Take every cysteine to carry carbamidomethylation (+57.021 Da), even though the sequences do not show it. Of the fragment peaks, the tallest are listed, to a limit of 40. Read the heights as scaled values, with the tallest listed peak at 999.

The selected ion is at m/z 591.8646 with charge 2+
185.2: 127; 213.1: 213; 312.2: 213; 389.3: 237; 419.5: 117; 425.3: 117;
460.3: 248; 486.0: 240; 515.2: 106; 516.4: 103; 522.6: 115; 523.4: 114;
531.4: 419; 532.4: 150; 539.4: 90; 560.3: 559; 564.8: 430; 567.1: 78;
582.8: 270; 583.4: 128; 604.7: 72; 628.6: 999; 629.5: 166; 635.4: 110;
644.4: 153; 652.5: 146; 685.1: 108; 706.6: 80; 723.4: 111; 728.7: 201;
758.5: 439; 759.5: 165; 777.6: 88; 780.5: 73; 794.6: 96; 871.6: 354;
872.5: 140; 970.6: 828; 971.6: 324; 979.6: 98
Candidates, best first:
1) IVVLNLAAGGAGK: 99%
PTMs: none
Share of listed intensity explained: 62%
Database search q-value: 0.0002
Source protein: Uncharacterized protein (CHLRE_01g027150v5, A0A2K3E6J0)
Order not shown by the fragments: I1-V2, G9-A11, G12-K13
Interpreted peaks: a2+ 185.2, b2+ 213.1, b3+ 312.2, y5+ 389.3, b4+ 425.3, y6+ 460.3, y11++ 486.0, y7+ 531.4, y7+ 13C 532.4, b5+ 539.4, precursor-H2O++ 582.8, b6-NH3+ 635.4, y8+ 644.4, b6+ 652.5, b7-NH3+ 706.6, b7+ 723.4, y9+ 758.5, y9+ 13C 759.5, b8-NH3+ 777.6, b8+ 794.6, y10+ 871.6, y10+ 13C 872.5, y11+ 970.6, y11+ 13C 971.6, b11+ 979.6

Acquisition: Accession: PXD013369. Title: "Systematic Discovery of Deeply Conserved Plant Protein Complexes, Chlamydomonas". The analysed material came from Chlamydomonas reinhardtii. The sample: run type: fraction series; strain: UTEX 2337 (cell wall-less); material: whole cells; extract: nuclear extract (CelLytic PN kit); method: size exclusion fractionation (BioSep-SEC-s4000), Orbitrap Fusion; fraction: 27. Proteolytic enzyme: trypsin. The fragment scans are low resolution (about ±0.5 m/z).